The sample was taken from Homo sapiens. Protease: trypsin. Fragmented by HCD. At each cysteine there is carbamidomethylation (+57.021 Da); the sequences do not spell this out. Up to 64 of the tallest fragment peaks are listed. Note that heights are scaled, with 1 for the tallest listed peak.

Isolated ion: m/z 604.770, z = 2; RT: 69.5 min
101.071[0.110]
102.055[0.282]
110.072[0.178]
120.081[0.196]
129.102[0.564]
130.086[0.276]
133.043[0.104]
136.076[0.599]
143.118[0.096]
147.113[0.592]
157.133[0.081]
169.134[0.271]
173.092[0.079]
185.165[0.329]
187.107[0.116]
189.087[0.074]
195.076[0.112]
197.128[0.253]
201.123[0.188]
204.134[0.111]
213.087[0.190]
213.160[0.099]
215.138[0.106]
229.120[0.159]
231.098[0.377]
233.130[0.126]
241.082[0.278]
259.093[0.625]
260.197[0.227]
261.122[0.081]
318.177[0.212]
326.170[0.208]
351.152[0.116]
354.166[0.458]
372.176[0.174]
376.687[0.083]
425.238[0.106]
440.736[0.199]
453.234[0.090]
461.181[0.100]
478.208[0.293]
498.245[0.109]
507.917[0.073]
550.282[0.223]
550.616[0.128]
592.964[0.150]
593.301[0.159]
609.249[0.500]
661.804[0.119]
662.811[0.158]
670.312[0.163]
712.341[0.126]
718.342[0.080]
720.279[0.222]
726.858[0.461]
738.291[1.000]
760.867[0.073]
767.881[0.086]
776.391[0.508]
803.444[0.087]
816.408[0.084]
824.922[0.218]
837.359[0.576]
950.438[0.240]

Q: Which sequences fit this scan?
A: EELVEMCNGK
Probability correct: 0.99

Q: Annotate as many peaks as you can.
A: 147.113 y1 +K; 204.134 y2 +G; 318.177 y3 +N; 478.208 y4 +C; 609.249 y5 +M; 738.291 y6 +E; 837.359 y7 +V; 950.438 y8 +L; 259.093 b2 +EE; 372.176 b3 +L; 129.102 y1-18; 130.086 y1-17; 187.107 y2-17; 461.181 y4-17; 720.279 y6-18; 241.082 b2-18; 354.166 b3-18; 453.234 b4-18; 102.055 a1; 231.098 a2; 185.165 LV-28 internal; 201.123 VE-28 internal; 213.160 LV internal; 229.120 VE internal; 133.043 imm. C(cam)

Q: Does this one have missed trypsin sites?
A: No site was missed.

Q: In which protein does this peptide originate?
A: Zinc finger CCCH domain-containing protein 13 (ZC3H13, Q5T200), residues 1040 to 1049.

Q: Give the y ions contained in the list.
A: y1, y2, y3, y4, y5, y6, y7 and y8.